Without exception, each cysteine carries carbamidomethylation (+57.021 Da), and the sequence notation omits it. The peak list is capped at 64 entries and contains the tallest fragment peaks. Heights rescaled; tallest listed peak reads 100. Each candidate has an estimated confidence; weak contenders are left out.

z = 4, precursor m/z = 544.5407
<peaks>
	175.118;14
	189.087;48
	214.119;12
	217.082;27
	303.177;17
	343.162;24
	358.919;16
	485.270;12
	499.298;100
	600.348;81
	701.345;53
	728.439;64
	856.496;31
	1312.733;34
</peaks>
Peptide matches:
#1 SELKDAGYGGVEIQKTPVGAR	90%
Modifications: none
Molecular formula: C94H155N27O32
Calculated mass: 2174.1331 Da
Mass error: +0.3 ppm
Bonds covered: 8 of 20
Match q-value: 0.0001
Source protein: Small ribosomal subunit protein uS3 (rps3p, A0A060HGH8)
Protein positions: 23-43
Species: Nitrososphaera viennensis
Precursor neutral mass: 2174.134 Da
Order not fixed by the main ion series: S1-E2, L3-G7, Y8-I13, P17-V18, G19-A20
What each peak is: y1 175.118, a2 189.087, internal-GGV 214.119, b2 217.082, y3 303.177, internal-GGVE 343.162, y5 499.298, y6 600.348, b7 701.345, y7 728.439, y8 856.496

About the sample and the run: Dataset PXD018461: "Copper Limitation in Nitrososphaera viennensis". Origin (species): Nitrososphaera viennensis EN76. The sample: strain: EN76; material: cells; treatment: copper limitation (TETA chelator); time: 13 days; extract: TRIzol protein extract. Enzyme: trypsin. Instrument: Q Exactive Plus. Fragment m/z values are singly charged equivalents where a charge could be assigned, and as recorded otherwise.